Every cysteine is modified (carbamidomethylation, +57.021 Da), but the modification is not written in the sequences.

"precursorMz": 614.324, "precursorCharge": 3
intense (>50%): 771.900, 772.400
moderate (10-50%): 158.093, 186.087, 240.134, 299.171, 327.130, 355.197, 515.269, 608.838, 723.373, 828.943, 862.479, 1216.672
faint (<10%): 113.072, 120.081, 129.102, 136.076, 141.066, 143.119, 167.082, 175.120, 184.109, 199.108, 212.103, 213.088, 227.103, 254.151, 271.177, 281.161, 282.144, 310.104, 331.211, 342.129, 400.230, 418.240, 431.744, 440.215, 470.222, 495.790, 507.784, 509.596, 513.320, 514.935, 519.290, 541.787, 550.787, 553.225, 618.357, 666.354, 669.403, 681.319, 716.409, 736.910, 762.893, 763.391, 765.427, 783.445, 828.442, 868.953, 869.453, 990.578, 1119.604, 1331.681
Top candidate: NAIPNDPEKPFVTSGVR
Certainty: 99%
Not ruled out: -
PTMs: none
Elemental formula: C81H129N23O26
Monoisotopic mass: 1839.9479 Da
Explained intensity: 89%
Bond coverage: 14 of 16
Protein's organism: Burkholderia thailandensis
Observed mass: 1839.950 Da
Ions assigned: [(120.081, "imm. F"), (158.093, "a2"), (175.120, "y1"), (184.109, "int. PN-CO"), (186.087, "b2"), (199.108, "int. PE-CO"), (212.103, "int. PN"), (213.088, "int. DP"), (227.103, "int. PE"), (271.177, "a3"), (281.161, "b3-H2O"), (282.144, "b3-NH3"), (299.171, "b3"), (327.130, "int. PND"), (331.211, "y3"), (342.129, "int. DPE"), (355.197, "int. PEK"), (400.230, "y4-H2O"), (418.240, "y4"), (431.744, "y8++"), (440.215, "int. IPND"), (470.222, "int. DPEK"), (495.790, "y9++"), (514.935, "y14+++"), (515.269, "y14+++ 13C"), (519.290, "y5"), (553.225, "int. PNDPE"), (608.838, "y11++"), (618.357, "y6"), (666.354, "y12++"), (681.319, "int. PNDPEK"), (723.373, "y13++"), (762.893, "y14-H2O++"), (763.391, "y14-NH3++"), (765.427, "y7"), (771.900, "y14++"), (772.400, "y14++ 13C"), (828.442, "y15++"), (828.943, "y15++ 13C"), (862.479, "y8"), (990.578, "y9"), (1119.604, "y10"), (1216.672, "y11"), (1331.681, "y12")]

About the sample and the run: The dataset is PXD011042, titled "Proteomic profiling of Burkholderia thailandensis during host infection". Organisms in this study: Homo sapiens and Burkholderia thailandensis. The study applies BONCAT labelling (azidonorleucine incorporated through an engineered methionyl-tRNA synthetase, then biotin click chemistry and streptavidin enrichment) to Burkholderia thailandensis. It profiles the bacterial proteome during infection of A549 human lung epithelial cells and compares it with bacterial monoculture in LB. Input lysates and enriched eluates were analysed, with three biological replicates per condition for the quantitative comparison. Recorded for this sample: extract: total lysate (input); fraction: gel band 9. Peptides were generated by digestion with trypsin. Spectrometer: Q Exactive.